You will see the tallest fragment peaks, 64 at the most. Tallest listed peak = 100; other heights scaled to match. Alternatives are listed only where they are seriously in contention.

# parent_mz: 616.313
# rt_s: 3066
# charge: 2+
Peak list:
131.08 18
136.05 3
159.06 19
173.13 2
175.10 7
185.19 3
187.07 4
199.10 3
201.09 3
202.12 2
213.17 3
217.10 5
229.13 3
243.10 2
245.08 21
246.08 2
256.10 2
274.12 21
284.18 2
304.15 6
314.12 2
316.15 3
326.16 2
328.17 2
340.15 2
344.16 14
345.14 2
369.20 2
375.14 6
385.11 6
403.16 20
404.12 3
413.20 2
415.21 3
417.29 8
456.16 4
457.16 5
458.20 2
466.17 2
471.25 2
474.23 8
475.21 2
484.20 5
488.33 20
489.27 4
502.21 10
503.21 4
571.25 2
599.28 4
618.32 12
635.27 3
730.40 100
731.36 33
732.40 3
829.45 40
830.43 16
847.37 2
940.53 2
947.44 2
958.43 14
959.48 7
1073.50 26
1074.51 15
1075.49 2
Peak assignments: y6 = 730.40; y7 = 829.45; y6 iso1 = 731.36; y9 = 1073.50; b3 = 274.12; b4 = 403.16; y4 = 488.33; b2 = 159.06; a2 = 131.08; y7 iso1 = 830.43; y9 iso1 = 1074.51; y8 = 958.43; b5 = 502.21; a5 = 474.23; y3 = 417.29; y1 = 175.10; y8 iso1 = 959.48; a4 = 375.14; b4-H2O = 385.11; y2 = 304.15; b5-H2O = 484.20; y4 iso1 = 489.27; y5-H2O = 599.28; b5 iso1 = 503.21; b4 iso1 = 404.12; y7 2+ = 415.21; b3-H2O = 256.10; y8-H2O = 940.53
Top candidate: SADEVIEALER (0.99)
Mods: none
Molecular formula: C51H86N14O21
Bond coverage: 8 of 10
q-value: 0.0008

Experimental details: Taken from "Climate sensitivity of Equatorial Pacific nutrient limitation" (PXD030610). Sample conditions: organism: marine plankton community; material: filtered near-surface seawater particles. Digestion protease: trypsin. Which instrument? Orbitrap Fusion. MS2 resolution: low (0.5 m/z tolerance).